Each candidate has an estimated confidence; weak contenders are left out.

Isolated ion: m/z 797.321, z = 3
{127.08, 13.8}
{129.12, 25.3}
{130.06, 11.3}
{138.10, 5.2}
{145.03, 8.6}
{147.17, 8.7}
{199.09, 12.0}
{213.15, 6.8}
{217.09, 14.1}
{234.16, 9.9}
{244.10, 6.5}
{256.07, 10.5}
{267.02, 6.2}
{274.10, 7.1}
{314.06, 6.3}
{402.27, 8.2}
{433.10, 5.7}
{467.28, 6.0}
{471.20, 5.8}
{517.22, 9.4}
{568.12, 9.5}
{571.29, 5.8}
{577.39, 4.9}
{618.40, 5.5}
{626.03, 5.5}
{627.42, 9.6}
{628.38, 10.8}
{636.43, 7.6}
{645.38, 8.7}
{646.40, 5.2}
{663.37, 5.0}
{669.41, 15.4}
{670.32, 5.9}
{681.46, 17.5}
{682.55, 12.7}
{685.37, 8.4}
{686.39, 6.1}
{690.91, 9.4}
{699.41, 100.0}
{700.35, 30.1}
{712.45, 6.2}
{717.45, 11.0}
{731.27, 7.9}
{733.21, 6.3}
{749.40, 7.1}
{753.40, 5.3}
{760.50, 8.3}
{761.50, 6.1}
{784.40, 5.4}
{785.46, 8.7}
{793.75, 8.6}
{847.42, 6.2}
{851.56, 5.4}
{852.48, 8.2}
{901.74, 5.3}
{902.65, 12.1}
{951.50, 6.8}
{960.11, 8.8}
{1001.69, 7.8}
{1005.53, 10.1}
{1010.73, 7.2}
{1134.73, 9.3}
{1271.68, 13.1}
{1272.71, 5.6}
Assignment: GSETDTDSEVHESASDKDS[Phospho]VSK
Assignment confidence: fair
Other possibilities: GSETDTDSEVHES[Phospho]ASDKDSVSK, speculative; GSETDTDSEVHESAS[Phospho]DKDSVSK, speculative; GSETDTDSEVHESASDKDSVS[Phospho]K, speculative
Same sequence; the site is what is uncertain.
From protein: Protein PRRC2C (Prrc2c, Q3TLH4); Position in protein: 1235-1256; Species: Mus musculus; Measured neutral mass: 2388.941 Da
Matched peaks (first sequence):
y1-H2O: 129.12
y2-NH3: 217.09
b2-H2O: 127.08
y12-H3PO4: 1271.68
b3-H2O: 256.07
y10-H3PO4: 1005.53
y2: 234.16
y11-H3PO4^2+ or y16-H3PO4^3+: 568.12
y5-H3PO4: 517.22
y1: 147.17
y6-H3PO4: 645.38
b2: 145.03
y12^2+: 685.37
y7-H3PO4: 760.50
y4-H3PO4: 402.27
y12-H3PO4^2+: 636.43
b3: 274.10
y8-H3PO4: 847.42
y12-H3PO4 isotope: 1272.71
y16-H3PO4^2+: 851.56

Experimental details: organism=Mus musculus. Acquisition was done on Orbitrap Fusion Lumos. Fragment m/z values are accurate only to about 0.5.